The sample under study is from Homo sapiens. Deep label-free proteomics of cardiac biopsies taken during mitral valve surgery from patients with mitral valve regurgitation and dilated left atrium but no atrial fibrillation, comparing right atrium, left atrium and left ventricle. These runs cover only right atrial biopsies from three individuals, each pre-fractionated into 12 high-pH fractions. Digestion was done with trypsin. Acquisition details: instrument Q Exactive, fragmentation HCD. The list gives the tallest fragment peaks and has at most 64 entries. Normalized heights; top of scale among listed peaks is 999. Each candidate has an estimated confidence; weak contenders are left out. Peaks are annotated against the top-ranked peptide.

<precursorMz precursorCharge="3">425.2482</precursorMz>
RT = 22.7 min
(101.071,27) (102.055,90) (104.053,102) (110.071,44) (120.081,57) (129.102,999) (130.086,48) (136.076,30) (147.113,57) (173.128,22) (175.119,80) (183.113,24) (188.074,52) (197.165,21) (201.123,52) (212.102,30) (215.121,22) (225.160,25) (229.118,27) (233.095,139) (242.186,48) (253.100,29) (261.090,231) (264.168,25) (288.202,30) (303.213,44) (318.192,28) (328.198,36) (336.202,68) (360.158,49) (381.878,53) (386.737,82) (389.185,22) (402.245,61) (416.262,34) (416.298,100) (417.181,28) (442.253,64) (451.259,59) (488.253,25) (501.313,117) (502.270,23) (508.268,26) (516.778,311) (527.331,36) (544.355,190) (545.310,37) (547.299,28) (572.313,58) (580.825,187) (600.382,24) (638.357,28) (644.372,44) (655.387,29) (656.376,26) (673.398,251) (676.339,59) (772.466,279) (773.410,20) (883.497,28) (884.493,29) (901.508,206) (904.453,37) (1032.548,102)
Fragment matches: 147.113 -> y1, 303.213 -> y2, 416.298 -> y3, 544.355 -> y4, 673.398 -> y5, 772.466 -> y6, 386.737 -> y6^2+, 901.508 -> y7, 451.259 -> y7^2+, 1032.548 -> y8, 516.778 -> y8^2+, 580.825 -> y9^2+, 242.186 -> b2, 502.270 -> b4, 129.102 -> y1-H2O, 130.086 -> y1-NH3, 527.331 -> y4-NH3, 264.168 -> y4-NH3^2+, 655.387 -> y5-H2O, 656.376 -> y5-NH3, 328.198 -> y5-H2O^2+, 883.497 -> y7-H2O, 442.253 -> y7-H2O^2+, 508.268 -> y8-NH3^2+, 572.313 -> y9-NH3^2+, 225.160 -> b2-NH3, 201.123 -> EV-CO internal, 229.118 -> EV internal, 233.095 -> ME-CO internal, 261.090 -> ME internal, 360.158 -> MEV internal, 389.185 -> KME internal, 488.253 -> KMEV internal, 101.071 -> imm(Q), 102.055 -> imm(E), 104.053 -> imm(M), 884.493 -> y7-H2O isotope
Peptide call: LKMEVEQLRK
ID confidence: very high, 99%
Modified residues: none
Bonds covered: 9 of 9
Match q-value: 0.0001
Species: Homo sapiens
Precursor neutral mass: 1272.723 Da
Likely interfering peptide: HVVPNEVVVQR (3+), giving 175.119 -> y1, 336.202 -> b3, 402.245 -> y3, 501.313 -> y4, 547.299 -> b5, 600.382 -> y5, 676.339 -> b6